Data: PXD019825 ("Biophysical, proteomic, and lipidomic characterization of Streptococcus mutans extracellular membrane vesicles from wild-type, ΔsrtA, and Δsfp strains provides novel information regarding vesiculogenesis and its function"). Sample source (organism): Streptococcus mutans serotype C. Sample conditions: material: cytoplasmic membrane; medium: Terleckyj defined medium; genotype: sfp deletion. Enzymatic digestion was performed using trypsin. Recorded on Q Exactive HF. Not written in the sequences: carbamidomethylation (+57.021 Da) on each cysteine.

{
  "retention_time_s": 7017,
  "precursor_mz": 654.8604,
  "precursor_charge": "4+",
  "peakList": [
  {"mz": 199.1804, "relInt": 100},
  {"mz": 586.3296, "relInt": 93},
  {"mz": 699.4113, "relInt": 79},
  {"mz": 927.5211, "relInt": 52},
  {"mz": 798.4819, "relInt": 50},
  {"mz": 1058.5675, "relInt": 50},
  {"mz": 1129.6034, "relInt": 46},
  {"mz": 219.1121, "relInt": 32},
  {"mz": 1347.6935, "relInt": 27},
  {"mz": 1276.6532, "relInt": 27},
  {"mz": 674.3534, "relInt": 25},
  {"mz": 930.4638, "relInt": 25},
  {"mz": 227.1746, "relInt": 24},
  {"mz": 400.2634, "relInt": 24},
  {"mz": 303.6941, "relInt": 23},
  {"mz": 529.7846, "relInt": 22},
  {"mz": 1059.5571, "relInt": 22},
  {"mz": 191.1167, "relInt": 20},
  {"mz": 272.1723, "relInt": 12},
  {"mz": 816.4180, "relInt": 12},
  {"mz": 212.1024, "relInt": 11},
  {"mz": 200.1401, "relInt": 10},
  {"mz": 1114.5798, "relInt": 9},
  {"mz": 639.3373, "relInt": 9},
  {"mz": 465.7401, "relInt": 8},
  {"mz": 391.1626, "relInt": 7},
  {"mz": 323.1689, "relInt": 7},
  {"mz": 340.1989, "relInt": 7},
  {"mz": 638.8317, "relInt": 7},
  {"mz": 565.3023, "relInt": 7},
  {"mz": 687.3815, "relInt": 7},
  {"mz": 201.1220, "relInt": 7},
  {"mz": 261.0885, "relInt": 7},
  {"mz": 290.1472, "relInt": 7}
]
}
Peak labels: 272.1723: y2 +PR, 400.2634: y3 +K, 586.3296: y5 +GE, 699.4113: y6 +I, 798.4819: y7 +V, 927.5211: y8 +E, 1058.5675: y9 +M, 529.7846: y9^2, 1129.6034: y10 +A, 565.3023: y10^2, 1276.6532: y11 +F, 638.8317: y11^2, 1347.6935: y12 +A, 674.3534: y12^2, 227.1746: b2 +LL, 199.1804: a2, 191.1167: int(AF-28), 201.1220: int(TV), 212.1024: int(PN), 219.1121: int(AF), 261.0885: int(ME), 290.1472: int(AFA), 340.1989: int(PNK), 391.1626: int(FEN), 687.3815: int(PNKTVF), 639.3373: y11^2 iso1
Sequence: LLPNKTVFENIAFAMEVIGEKPR [almost certain]
Formula: C120H194N30O33S; Explained intensity: 87%; Cleavages seen: 11 of 22; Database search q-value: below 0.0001; Protein: Cell division ATP-binding protein FtsE (ftsE, A0AAX1K3Y1); Position in protein: 92-114; Order not fixed by the main ion series: P3-I11, G19-E20, P22-R23